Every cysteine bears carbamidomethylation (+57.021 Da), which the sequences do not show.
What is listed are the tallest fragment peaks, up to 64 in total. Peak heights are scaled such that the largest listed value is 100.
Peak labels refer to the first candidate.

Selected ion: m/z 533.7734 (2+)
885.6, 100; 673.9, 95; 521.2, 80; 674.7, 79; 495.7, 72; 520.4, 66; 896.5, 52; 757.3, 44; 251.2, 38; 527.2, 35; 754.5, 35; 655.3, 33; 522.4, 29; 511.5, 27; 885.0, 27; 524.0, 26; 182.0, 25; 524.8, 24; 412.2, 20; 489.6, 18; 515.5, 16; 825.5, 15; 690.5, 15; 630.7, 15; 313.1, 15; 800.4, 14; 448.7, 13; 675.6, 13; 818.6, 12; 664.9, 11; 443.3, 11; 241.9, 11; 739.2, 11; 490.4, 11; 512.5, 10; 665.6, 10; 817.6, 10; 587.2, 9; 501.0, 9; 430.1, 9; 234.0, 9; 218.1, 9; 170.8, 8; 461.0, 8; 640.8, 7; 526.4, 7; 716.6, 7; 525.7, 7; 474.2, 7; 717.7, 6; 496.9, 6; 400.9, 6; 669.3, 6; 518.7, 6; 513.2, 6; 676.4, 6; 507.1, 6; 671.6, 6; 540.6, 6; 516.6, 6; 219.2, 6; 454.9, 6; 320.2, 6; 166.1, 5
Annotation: 885.6 b9; 896.5 y8; 757.3 b8; 754.5 y6; 655.3 y5; 182.0 y1; 412.2 b5; 313.1 b4; 448.7 y8^2; 443.3 b9^2; 739.2 b8-H2O; 526.4 y4; 513.2 a6
Peptide candidates:
1. AVAAVESEKY - high, 99%
Theoretical neutral mass: 1065.5342 Da
Precursor error: -1.9 ppm
Bonds covered: 6 of 9
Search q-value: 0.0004
Protein: 2,3-bisphosphoglycerate-independent phosphoglycerate mutase (gpmI, A0A5D0WPG1)
Location: 380-389
Species: Acetobacterium wieringae
Order not fixed by the main ion series: A1-V2, S7-E8

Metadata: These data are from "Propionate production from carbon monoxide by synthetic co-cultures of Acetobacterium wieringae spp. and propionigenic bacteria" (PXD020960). The study's record names Acetobacterium wieringae and Anaerotignum neopropionicum DSM 3847. Conditions of this sample: strain: Acetobacterium wieringae strain JM + Anaerotignum neopropionicum DSM 3847; material: cell pellet; treatment: carbon monoxide with 20 mM acetate; medium: basal medium with 1 mM formate, 0.1 g/L yeast extract, 20 mM acetate, CO/N2/CO2 (50:30:20) headspace; time: day 4; extract: SDS lysate, in-gel trypsin digest; fraction: gel slice 2. Enzyme: trypsin. Fragmentation: CID; instrument: LTQ Orbitrap. Low-resolution MS/MS; allow 0.5 m/z on fragment masses.